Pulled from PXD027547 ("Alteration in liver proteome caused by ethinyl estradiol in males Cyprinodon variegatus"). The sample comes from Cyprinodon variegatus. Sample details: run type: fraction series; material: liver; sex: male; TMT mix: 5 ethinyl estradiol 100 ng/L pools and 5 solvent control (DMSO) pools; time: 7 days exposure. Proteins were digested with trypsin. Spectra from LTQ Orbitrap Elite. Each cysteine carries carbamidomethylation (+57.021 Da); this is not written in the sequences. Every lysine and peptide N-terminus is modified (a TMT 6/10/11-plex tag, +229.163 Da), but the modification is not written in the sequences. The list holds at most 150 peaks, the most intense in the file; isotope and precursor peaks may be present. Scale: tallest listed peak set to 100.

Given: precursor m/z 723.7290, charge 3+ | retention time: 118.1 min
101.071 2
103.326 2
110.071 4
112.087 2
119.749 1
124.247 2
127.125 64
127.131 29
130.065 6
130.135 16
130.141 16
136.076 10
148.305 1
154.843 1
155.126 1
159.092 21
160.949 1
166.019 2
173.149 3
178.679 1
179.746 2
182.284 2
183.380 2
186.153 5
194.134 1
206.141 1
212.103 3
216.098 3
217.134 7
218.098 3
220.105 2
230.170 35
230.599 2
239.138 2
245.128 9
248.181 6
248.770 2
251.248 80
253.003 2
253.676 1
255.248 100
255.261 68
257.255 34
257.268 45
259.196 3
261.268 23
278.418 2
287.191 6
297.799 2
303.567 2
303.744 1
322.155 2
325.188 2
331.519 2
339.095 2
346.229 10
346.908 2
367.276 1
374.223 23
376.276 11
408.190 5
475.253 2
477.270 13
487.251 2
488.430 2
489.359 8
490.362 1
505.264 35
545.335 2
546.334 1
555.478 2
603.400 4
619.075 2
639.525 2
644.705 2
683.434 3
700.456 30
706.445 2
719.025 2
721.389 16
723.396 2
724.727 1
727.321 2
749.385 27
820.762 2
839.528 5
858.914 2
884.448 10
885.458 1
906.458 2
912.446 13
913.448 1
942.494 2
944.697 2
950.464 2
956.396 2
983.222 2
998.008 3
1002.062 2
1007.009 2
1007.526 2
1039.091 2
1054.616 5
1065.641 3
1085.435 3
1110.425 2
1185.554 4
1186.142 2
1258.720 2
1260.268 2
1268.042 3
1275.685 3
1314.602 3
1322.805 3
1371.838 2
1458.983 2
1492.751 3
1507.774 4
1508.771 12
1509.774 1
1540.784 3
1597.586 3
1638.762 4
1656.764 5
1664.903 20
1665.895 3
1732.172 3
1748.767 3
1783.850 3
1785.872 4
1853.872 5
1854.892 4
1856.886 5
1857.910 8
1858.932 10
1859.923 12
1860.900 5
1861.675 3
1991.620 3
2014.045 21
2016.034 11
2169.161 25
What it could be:
  GSMPFYWSQRPNLK, 0.99
Chemical formula: C95[13C]8H155N23[15N]2O24S | Precursor error: +2.1 ppm | Intensity explained: 42% | Protein match: SAC1 like phosphatidylinositide phosphatase a (A0A3Q2D9R6) | Taxon: Cyprinodon variegatus | Order not shown by the fragments: P4-F5, W7-S8, Q9-R10
Peak labels:
mz,ion
101.071,Imm-Q
112.087,Imm-R-NH3
127.125,reporter
127.131,reporter
130.135,reporter
130.141,reporter
136.076,Imm-Y
159.092,Imm-W
230.170,cleaved tag
259.196,a1
287.191,b1
325.188,int PNL
346.229,a2
374.223,b2
376.276,y1
408.190,int PFY
477.270,a3
487.251,b3-H2O
489.359,y2
490.362,y2 isotope
505.264,b3
603.400,y3
683.434,y4-NH3
700.456,y4
721.389,a5
749.385,b5
839.528,y5-NH3
884.448,a6
885.458,a6 isotope
912.446,b6
913.448,b6 isotope
1054.616,y7-NH3
1185.554,b8
1664.903,y11
1665.895,y11 isotope
2169.161,prec